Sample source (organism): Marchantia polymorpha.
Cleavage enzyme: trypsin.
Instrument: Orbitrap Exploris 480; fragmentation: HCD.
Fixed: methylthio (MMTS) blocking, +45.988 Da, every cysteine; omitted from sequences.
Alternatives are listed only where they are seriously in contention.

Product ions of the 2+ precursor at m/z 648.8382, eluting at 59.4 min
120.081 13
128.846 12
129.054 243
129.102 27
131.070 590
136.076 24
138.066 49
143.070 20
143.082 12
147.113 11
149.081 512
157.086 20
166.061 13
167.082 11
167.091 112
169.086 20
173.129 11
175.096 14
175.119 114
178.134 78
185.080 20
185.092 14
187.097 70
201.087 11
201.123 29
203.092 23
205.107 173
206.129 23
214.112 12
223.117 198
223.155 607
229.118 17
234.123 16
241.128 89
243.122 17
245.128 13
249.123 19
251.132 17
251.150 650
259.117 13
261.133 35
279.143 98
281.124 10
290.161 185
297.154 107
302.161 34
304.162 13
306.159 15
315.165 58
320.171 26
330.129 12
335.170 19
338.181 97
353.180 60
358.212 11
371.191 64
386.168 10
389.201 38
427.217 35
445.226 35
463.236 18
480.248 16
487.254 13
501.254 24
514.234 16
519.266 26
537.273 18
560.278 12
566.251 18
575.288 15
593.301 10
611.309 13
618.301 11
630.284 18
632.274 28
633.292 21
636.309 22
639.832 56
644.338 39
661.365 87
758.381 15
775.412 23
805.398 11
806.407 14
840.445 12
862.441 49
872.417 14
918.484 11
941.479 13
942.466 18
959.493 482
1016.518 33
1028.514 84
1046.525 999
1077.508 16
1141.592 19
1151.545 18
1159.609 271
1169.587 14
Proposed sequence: HLSPSNPFLER, probability 99%
Modifications: none | Formula: C58H89N17O17 | Cleavages seen: 8 of 10 | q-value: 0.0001 | Residues the ladder does not order: P7-L9
Assigned peaks: 120.081: Imm-F, 167.082: internal SP-H2O, 173.129: internal LS-CO, 175.119: y1, 185.092: internal SP, 201.123: internal LS, 223.155: a2, 245.128: internal PF, 251.150: b2, 304.162: y2, 320.171: b3-H2O, 338.181: b3, 358.212: internal PFL, 386.168: internal SPSN, 480.248: y8^2, 487.254: internal PFLE, 618.301: b6-H2O, 636.309: b6, 639.832: prec-H2O^2, 644.338: y5-NH3, 661.365: y5, 758.381: y6-NH3, 775.412: y6, 862.441: y7, 941.479: y8-H2O, 942.466: y8-NH3, 959.493: y8, 1028.514: y9-H2O, 1046.525: y9, 1141.592: y10-H2O, 1159.609: y10